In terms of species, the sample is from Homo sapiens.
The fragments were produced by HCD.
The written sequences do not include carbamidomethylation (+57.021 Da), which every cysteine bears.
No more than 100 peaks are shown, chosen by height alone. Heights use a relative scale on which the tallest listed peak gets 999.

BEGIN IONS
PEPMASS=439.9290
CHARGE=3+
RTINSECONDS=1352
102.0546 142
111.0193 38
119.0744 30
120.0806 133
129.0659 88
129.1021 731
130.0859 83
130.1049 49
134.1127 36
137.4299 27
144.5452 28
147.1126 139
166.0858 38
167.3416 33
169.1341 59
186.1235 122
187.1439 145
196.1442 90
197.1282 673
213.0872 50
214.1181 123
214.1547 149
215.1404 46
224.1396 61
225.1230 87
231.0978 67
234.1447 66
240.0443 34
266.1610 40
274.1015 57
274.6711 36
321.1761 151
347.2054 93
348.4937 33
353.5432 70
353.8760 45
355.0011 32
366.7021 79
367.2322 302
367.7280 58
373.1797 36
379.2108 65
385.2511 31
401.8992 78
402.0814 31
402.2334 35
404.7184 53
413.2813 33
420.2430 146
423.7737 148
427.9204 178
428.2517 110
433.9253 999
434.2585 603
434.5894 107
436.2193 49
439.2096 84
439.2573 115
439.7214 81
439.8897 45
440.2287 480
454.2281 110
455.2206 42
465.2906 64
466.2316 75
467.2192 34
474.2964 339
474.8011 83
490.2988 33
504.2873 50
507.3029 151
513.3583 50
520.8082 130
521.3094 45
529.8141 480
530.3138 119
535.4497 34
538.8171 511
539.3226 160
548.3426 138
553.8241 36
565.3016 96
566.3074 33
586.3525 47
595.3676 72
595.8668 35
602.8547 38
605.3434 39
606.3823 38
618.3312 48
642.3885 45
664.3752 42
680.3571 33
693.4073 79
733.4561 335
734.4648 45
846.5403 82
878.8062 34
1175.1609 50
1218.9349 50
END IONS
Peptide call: QIETIGKKVSSK (confidence 0.99)
Mods: none; Calculated mass: 1316.7664 Da; Explained intensity: 66%; From protein: UDP-glucose 6-dehydrogenase (UGDH, O60701); Residues: 458-469; Precursor neutral mass: 1316.765 Da; Stretches of unproven order: G6-K7
Marked peaks:
y1: 147.1126
y2: 234.1447
y3: 321.1761
y4: 420.2430
y5: 548.3426
y5^2: 274.6711
y7: 733.4561
y7^2: 367.2322
y8: 846.5403
y8^2: 423.7737
y9^2: 474.2964
y10^2: 538.8171
y11^2: 595.3676
y1-H2O: 129.1021
y1-NH3: 130.0859
y4-H2O: 402.2334
y5-NH3^2: 266.1610
y9-H2O^2: 465.2906
y10-H2O^2: 529.8141
y11-H2O^2: 586.3525
b2-H2O: 224.1396
b2-NH3: 225.1230
b4-H2O: 454.2281
b9-H2O^2: 490.2988
a2: 214.1547
precursor-H2O^3: 433.9253
int(GK): 186.1235
int(TI-CO): 187.1439
int(TI-H2O): 197.1282
int(ET-H2O): 213.0872
int(TI): 215.1404
int(ET): 231.0978
immonium E: 102.0546
y1-H2O M+1: 130.1049
precursor-H2O^3 M+1: 434.2585
precursor-H2O^3 M+2: 434.5894
y9^2 M+1: 474.8011
y10-H2O^2 M+1: 530.3138
y10^2 M+1: 539.3226
y11^2 M+1: 595.8668
y7 M+1: 734.4648